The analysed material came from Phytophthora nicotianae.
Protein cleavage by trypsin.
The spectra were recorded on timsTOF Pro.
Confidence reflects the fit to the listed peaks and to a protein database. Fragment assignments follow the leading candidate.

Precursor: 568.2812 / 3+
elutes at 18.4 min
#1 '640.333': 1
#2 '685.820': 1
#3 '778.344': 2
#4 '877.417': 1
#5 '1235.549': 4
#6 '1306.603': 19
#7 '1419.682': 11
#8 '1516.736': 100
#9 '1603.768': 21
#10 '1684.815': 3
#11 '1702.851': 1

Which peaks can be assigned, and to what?
640.333 [internal PLADDK]; 778.344 [y6]; 877.417 [y7]; 1235.549 [y10]; 1306.603 [y11]; 1419.682 [y12]; 1516.736 [y13]; 1603.768 [y14]

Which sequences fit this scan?
VSPLADDKVNELC(+57.02)DK
Confidence: secure

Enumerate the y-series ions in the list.
y6, y7, y10, y11, y12, y13 and y14.

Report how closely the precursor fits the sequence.
The calculated value is m/z 568.2821, and the resulting error is -1.5 ppm.

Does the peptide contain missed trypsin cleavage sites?
missed=1; after K8.